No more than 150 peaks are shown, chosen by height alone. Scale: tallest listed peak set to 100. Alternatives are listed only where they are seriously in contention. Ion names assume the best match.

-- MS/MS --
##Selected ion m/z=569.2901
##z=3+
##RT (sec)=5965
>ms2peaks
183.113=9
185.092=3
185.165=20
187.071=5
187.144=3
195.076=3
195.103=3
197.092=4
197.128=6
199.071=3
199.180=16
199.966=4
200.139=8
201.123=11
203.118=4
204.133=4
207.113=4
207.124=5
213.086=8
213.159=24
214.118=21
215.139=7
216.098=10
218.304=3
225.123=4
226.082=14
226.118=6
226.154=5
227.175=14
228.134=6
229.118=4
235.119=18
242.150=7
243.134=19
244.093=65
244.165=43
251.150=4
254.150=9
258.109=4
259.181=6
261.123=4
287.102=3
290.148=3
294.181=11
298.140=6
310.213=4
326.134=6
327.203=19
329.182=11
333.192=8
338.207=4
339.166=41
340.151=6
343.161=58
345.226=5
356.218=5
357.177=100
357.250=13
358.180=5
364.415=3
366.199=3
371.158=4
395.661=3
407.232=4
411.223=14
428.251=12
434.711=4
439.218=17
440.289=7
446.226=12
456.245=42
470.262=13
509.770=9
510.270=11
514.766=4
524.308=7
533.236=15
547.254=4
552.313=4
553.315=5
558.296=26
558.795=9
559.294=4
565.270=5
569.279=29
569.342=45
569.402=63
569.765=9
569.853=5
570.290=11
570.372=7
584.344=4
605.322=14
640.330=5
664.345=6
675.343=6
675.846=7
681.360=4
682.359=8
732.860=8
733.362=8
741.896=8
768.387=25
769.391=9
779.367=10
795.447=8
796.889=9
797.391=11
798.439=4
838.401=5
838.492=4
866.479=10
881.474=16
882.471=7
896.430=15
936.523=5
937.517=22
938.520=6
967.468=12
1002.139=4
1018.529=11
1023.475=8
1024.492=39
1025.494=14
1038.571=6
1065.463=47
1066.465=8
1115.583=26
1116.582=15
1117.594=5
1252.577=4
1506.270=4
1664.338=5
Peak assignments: 244.165 -> y2, 357.250 -> y3, 675.343 -> y11++, 187.071 -> b2, 258.109 -> b3, 357.177 -> b4, 226.154 -> y2-H2O, 339.166 -> b4-H2O, 329.182 -> a4, 358.180 -> b4 M+1, 675.846 -> y11++ M+1
Proposed sequence: ADAVREATFQMELPK
Probability: 85%
Lower-ranked matches: other (confidence 15%)
Calculated monoisotopic mass: 1704.8505 Da | Intensity explained: 15% | Bond coverage: 5 of 14 | Protein match: Inter-alpha-trypsin inhibitor heavy chain H4 (ITIH4, Q3T052) | Residues: 62-76 | Taxon: Bos taurus | Observed mass: 1704.848 Da | Residues the ladder does not order: A1-D2, R5-E12, P14-K15

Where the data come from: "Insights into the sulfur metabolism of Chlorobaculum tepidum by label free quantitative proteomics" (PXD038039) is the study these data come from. The sample is from Chlorobaculum tepidum TLS. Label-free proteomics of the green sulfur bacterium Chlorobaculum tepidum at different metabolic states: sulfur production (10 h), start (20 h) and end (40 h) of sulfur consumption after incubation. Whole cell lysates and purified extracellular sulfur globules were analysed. The enzyme used for digestion was trypsin. Fragmentation = HCD.